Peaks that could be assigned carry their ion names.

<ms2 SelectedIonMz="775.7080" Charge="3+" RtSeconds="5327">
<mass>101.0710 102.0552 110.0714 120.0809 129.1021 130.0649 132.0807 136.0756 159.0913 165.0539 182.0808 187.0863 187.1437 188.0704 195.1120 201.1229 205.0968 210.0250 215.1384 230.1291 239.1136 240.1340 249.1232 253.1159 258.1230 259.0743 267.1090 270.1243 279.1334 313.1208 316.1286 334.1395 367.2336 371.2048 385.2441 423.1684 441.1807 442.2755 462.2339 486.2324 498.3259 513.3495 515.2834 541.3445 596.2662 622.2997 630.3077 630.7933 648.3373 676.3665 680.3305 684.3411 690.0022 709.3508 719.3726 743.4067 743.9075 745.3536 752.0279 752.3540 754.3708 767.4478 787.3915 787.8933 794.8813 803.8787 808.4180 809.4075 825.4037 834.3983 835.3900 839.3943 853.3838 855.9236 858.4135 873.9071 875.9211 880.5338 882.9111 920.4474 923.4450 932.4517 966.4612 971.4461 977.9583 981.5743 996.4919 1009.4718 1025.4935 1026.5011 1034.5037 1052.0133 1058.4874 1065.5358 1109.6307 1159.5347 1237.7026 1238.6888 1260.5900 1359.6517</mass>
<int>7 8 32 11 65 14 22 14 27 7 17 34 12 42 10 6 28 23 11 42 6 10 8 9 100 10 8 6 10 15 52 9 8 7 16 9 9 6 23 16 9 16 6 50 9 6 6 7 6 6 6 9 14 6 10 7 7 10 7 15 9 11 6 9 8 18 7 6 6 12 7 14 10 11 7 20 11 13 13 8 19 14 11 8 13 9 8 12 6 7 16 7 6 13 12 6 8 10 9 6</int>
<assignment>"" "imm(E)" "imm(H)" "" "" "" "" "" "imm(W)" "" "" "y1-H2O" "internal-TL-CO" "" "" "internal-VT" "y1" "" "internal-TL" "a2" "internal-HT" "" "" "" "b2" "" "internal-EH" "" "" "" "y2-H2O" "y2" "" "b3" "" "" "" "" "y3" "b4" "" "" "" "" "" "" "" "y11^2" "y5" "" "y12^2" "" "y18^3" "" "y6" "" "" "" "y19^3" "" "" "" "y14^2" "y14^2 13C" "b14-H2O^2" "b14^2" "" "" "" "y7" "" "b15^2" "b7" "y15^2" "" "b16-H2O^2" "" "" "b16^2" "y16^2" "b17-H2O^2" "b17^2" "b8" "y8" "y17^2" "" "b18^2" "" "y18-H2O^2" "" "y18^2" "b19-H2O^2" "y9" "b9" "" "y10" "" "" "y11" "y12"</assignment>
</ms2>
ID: AWLDEHTLVTTSHDASVKEW (secure, 99%)
Modified residues: none | Calculated mass: 2324.1073 Da | Mass error: -2.2 ppm | Intensity explained: 54% | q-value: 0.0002 | Neutral mass: 2324.102 Da | Order not shown by the fragments: none
Another precursor seems to contribute: RALTVPELTQQM[Oxidation]F, 2+, precursor 775.41. Ions: 313.12 = y2, 441.18 = y3, 442.28 = b4, 541.34 = b5, 981.57 = b9, 1109.63 = b10

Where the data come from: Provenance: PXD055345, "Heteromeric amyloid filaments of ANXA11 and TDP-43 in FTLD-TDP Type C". The sample was prepared from Homo sapiens. Cleavage enzyme: chymotrypsin. Fragmentation was carried out by HCD, with Q Exactive Plus as the instrument.